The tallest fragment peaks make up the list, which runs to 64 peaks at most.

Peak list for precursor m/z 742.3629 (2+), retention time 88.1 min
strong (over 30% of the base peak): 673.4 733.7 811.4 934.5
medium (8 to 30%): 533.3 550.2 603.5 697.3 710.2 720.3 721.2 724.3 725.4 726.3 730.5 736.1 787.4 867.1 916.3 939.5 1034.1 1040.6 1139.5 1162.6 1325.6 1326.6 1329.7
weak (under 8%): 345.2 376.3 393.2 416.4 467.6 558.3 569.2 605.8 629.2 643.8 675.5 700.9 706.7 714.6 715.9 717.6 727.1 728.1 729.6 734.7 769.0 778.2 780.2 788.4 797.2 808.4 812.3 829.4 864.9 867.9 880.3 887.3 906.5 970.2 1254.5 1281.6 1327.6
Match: [+229.1629]-DVNDNFPMFR
Confidence: high
Other possibilities: none in contention
Precursor mass error: -1.1 ppm; Bonds covered: 7 of 9; Source protein: Desmoglein-3 (DSG3, P32926); Location: 259-268; Neutral mass: 1482.711 Da; Stretches of unproven order: P7-M8, F9-R10
Labelled peaks: y6 811.4 | b4 673.4 | precursor-H2O^2 733.7 | b6 934.5 | y9 1139.5 | y4 550.2 | b5 787.4 | y4-NH3 533.3 | y8 1040.6 | b6-H2O 916.3 | y5 697.3 | b8 1162.6 | b1 345.2 | a6 906.5 | y6+i 812.3 | b5+i 788.4 | b3 558.3 | a2 416.4 | a9 1281.6

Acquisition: Species sampled: Homo sapiens. The sample: fraction: 2. For digestion, trypsin was used. Instrument: Orbitrap Fusion Lumos; fragmentation: CID. Fragments were measured at unit resolution, so match them within 0.5 m/z.